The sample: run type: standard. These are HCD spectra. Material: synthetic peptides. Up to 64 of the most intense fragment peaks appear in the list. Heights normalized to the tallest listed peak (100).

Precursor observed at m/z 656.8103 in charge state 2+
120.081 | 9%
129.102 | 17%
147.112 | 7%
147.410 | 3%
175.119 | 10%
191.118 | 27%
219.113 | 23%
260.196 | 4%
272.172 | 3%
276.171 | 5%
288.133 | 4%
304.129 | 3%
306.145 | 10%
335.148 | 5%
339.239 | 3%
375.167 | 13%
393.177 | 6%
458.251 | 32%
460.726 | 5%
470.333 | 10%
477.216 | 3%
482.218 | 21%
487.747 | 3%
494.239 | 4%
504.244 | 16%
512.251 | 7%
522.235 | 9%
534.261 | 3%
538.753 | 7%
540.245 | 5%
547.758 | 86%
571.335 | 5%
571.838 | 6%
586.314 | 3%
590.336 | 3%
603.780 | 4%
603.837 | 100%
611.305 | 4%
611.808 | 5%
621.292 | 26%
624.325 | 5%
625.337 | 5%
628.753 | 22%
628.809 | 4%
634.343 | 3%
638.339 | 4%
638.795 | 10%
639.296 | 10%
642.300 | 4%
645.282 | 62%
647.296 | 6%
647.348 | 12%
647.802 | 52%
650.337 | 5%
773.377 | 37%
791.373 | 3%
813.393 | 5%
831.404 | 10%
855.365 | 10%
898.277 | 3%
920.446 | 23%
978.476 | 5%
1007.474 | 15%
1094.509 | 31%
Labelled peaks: {"175.119": "y1 +R", "335.148": "y2 +C(+57.02)", "482.218": "y3 +F", "645.282": "y4 +Y", "773.377": "y5 +K", "920.446": "y6 +F", "460.726": "y6++", "1007.474": "y7 +S", "504.244": "y7++", "1094.509": "y8 +S", "547.758": "y8++", "621.292": "y9++ +F", "219.113": "b2 +AF", "306.145": "b3 +S", "393.177": "b4 +S", "540.245": "b5 +F", "831.404": "b7 +KY", "978.476": "b8 +F", "538.753": "y8-H2O++", "288.133": "b3-H2O", "375.167": "b4-H2O", "522.235": "b5-H2O", "813.393": "b7-H2O", "191.118": "a2", "512.251": "a5", "647.802": "precursor-H2O++", "276.171": "FK internal", "120.081": "Imm-F"}
Top hit: AFSSFKYFC(+57.02)R
Chance of being right: 0.99
Modifications: carbamidomethylation on C9
Monoisotopic mass: 1311.6070 Da
Error: -0.7 ppm
Share of listed intensity explained: 62%
Bond coverage: 9 of 9